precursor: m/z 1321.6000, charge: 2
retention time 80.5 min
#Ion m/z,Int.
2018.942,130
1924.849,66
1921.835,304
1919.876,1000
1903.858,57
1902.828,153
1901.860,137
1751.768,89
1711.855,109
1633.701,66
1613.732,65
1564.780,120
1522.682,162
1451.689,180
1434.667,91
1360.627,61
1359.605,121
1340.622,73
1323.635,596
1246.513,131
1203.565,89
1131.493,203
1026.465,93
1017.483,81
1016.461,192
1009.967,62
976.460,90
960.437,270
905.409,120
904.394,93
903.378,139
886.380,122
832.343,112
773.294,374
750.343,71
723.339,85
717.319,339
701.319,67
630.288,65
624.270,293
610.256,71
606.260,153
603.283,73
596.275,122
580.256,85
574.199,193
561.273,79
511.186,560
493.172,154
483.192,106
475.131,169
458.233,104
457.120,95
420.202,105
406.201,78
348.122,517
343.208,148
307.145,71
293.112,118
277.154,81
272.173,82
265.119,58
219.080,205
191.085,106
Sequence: SMEYIVPATQYLDDLADHC[Carbamidomethyl]LC[Carbamidomethyl]K (99%)
Precursor error: -0.3 ppm
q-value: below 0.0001
Source protein: Transglutaminase-like domain-containing protein (DPMN_169876, A0A9D4DXB5)
Organism: Dreissena polymorpha
Measured neutral mass: 2641.185 Da
Order not shown by the fragments: S1-M2, P7-A8, T9-Q10, C19-L20, C21-K22
Labelled peaks:
y2 307.15
y4 580.26
y5 717.32
y6 832.34
y7 903.38
y8 1016.46
y9 1131.49
y10 1246.51
y11 1359.61
y12 1522.68
y14 1751.77
y16 1919.88
y16^2 960.44
y17 2018.94
y17^2 1009.97
b2 219.08
b3 348.12
b4 511.19
b5 624.27
b6 723.34
y13-NH3 1633.70
y16-H2O 1901.86
y16-NH3 1902.83
y20-H2O^2 1203.57
b4-H2O 493.17
b5-H2O 606.26
a2 191.09
a4 483.19
a5 596.28
int. EY-CO 265.12
int. YI 277.15
int. EY 293.11
int. EYI 406.20

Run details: The sample is from Dreissena polymorpha. Proteins were subjected to digestion with trypsin. Instrument of acquisition: Q Exactive.